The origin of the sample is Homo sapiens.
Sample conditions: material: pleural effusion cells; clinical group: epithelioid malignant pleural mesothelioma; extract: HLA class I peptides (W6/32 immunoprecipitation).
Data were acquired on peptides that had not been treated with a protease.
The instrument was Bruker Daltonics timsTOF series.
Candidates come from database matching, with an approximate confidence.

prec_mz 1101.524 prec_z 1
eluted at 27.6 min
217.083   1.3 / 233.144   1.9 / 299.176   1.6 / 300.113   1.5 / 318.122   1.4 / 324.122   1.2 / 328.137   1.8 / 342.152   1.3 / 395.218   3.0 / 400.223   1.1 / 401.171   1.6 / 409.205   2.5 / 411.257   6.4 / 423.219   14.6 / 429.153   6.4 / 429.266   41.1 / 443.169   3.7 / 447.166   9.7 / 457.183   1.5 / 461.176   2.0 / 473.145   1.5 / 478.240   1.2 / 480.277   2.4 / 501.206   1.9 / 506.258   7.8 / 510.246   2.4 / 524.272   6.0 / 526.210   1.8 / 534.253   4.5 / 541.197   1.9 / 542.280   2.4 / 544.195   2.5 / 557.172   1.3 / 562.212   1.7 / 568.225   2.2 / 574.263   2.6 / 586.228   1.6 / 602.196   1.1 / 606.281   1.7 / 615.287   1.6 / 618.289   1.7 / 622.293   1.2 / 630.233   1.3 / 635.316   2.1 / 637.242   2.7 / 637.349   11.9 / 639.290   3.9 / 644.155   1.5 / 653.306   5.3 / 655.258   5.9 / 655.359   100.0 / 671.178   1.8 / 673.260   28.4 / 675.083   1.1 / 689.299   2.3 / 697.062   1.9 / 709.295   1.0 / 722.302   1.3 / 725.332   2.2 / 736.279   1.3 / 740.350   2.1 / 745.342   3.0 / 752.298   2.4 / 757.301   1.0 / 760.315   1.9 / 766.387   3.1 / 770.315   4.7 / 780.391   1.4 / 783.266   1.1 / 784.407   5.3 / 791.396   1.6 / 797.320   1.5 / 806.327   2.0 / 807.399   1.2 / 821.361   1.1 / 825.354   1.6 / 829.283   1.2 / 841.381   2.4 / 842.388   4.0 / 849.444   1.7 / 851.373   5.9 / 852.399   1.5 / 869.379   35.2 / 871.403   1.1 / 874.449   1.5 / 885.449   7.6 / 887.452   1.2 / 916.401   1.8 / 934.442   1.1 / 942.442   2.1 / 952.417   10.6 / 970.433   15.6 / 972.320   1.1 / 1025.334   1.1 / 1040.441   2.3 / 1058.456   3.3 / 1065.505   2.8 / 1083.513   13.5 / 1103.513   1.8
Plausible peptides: {"SETEPEPVTL": 0.99}
Modifications: none
Calculated mass: 1100.5237 Da
Matched intensity: 69%
Cleavages seen: 7 of 9
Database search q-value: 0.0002
Source protein: Homocysteine-responsive endoplasmic reticulum-resident ubiquitin-like domain member 1 protein (HERPUD1, Q15011)
Residues: 3-12
Protein's organism: Homo sapiens
Neutral mass: 1100.517 Da
Stretches of unproven order: S1-E2, P5-E6
Identified fragments: {"b2": 217.083, "y2": 233.144, "b3": 318.122, "y4-H2O": 411.257, "internal PEPV": 423.219, "y4": 429.266, "b4": 447.166, "internal ETEP": 457.183, "internal PEPVT": 524.272, "b5-H2O": 526.210, "y6-H2O": 637.349, "b6-H2O": 655.258, "y6": 655.359, "b6": 673.260, "b7-H2O": 752.298, "y7-H2O": 766.387, "b7": 770.315, "y7": 784.407, "a8": 841.381, "b8-H2O": 851.373, "b8": 869.379, "y8": 885.449, "a9": 942.442, "b9-H2O": 952.417, "b9": 970.433, "precursor-H2O": 1083.513}